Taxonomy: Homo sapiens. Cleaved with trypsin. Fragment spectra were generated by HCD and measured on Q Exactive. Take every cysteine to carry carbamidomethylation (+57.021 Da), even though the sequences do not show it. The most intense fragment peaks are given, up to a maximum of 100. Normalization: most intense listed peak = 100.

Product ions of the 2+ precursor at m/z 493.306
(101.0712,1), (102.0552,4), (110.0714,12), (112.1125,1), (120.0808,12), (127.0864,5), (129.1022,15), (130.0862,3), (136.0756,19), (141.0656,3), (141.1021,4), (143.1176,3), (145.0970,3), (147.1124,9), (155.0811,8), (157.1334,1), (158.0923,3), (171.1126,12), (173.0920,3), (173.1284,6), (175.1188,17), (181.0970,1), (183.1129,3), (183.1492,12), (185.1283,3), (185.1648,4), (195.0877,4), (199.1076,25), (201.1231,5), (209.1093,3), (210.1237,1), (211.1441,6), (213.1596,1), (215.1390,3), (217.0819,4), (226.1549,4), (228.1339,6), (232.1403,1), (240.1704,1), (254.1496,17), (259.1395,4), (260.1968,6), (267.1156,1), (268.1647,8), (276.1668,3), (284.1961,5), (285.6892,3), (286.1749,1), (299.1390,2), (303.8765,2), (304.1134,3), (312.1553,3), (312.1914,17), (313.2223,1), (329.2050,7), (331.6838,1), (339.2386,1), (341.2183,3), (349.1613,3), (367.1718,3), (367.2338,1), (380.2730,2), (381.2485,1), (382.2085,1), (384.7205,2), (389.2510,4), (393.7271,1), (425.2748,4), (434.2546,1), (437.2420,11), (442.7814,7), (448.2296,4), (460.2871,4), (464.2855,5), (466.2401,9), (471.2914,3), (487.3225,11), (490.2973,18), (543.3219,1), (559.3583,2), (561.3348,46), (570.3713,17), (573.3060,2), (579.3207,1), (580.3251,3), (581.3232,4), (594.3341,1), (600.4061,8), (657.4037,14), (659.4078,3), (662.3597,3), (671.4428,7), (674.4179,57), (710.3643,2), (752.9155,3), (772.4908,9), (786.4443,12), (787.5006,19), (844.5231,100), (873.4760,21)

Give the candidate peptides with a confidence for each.
#1 TPLLSGKAAK 99%

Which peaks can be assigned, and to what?
y(1) (147.1124) | y(6) (561.3348) | y(7) (674.4179) | y(8) (787.5006) | y(9)^2 (442.7814) | b(2) (199.1076) | b(3) (312.1914) | b(4) (425.2748) | y(1)-18 (129.1022) | y(1)-17 (130.0862) | y(2)-17 (201.1231) | y(6)-18 (543.3219) | b(2)-18 (181.0970) | a(2) (171.1126) | a(3) (284.1961)

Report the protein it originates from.
Histone-lysine N-methyltransferase, H3 lysine-79 specific (DOT1L, Q8TEK3), residues 1403 to 1412.

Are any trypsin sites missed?
1; cleavage was missed after K7.

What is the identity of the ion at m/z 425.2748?
m/z 425.2748 is b(4): the first 4 residues (TPLL), charge 1+.

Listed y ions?
y1, y6, y7, y8 and y9.